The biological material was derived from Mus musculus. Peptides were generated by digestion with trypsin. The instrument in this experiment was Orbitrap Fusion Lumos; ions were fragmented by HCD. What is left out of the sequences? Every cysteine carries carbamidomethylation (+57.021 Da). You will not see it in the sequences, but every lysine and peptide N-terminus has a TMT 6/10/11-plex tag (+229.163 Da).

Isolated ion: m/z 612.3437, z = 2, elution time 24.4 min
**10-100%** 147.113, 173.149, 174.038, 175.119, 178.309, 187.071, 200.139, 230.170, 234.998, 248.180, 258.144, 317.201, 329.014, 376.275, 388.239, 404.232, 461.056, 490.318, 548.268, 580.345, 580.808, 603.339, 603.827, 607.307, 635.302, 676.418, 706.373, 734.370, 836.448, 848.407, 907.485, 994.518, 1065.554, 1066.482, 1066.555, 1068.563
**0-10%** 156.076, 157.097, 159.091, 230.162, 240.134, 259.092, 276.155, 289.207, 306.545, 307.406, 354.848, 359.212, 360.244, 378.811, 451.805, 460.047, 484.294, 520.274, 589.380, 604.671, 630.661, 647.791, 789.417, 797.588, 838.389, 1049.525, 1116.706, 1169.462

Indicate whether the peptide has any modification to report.
None to report.

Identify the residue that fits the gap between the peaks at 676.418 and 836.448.
Observed 160.030, residue mass 160.031, matched to cysteine (C) with carbamidomethylation.

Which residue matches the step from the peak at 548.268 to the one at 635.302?
Between the peaks lies a gap of 87.034, matching serine (S), for which the residue mass is 87.032.

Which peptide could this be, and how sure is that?
SACSVNK
How sure: 0.99
Lower-ranked matches: none close

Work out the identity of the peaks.
230.170 intact tag, 734.370 b5+, 376.275 y1+, 317.201 b1+, 548.268 b3+, 388.239 b2+, 676.418 y4+, 836.448 y5+, 635.302 b4+, 706.373 a5+, 907.485 y6+, 490.318 y2+, 848.407 b6+, 607.307 a4+, 603.339 precursor-H2O++, 603.827 precursor-NH3++, 520.274 a3+, 289.207 a1+, 360.244 a2+, 589.380 y3+

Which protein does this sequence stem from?
Serine/threonine-protein phosphatase 6 regulatory subunit 3 (Ppp6r3, Q922D4), residues 297 to 303.